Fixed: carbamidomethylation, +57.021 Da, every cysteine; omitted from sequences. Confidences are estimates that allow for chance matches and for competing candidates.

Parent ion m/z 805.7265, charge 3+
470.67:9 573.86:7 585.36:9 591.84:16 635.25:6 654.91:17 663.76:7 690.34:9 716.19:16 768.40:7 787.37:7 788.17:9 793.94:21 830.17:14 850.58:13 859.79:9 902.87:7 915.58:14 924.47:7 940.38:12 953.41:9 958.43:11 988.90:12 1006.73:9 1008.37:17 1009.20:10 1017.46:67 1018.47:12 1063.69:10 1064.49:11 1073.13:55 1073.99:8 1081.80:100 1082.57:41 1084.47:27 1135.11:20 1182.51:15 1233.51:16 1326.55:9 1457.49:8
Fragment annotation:
585.36: y5
958.43: y8
1233.51: y11
859.79: y15++
924.47: y16++
988.90: y17++
1017.46: y18++
1081.80: y19++
940.38: b8
470.67: b8++
1182.51: b10
591.84: b10++
635.25: b11++
1326.55: b12
663.76: b12++
1457.49: b13
850.58: b15++
1084.47: b19++
1135.11: b20++
1008.37: y18-H2O++
1073.13: y19-H2O++
654.91: b12-H2O++
915.58: y16-H2O++ or b16++
Sequence: [+26.0157]-LLEGEESRLESGMQNMSIHTK
Conf.: 0.85
Modifications: an acetaldehyde adduct on the N-terminus
Monoisotopic mass: 2414.1570 Da
Intensity explained: 70%
Protein: Keratin, type II cytoskeletal 8 (KRT8, P05787)
Observed mass: 2414.158 Da

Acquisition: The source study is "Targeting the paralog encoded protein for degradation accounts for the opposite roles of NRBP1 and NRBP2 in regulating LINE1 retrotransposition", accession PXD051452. Source species: Homo sapiens. Experimental condition: strain: MCF-7; material: cells; extract: immunoprecipitate, in-gel trypsin digest. Cleaved with trypsin. Low-resolution MS/MS; allow 0.5 m/z on fragment masses.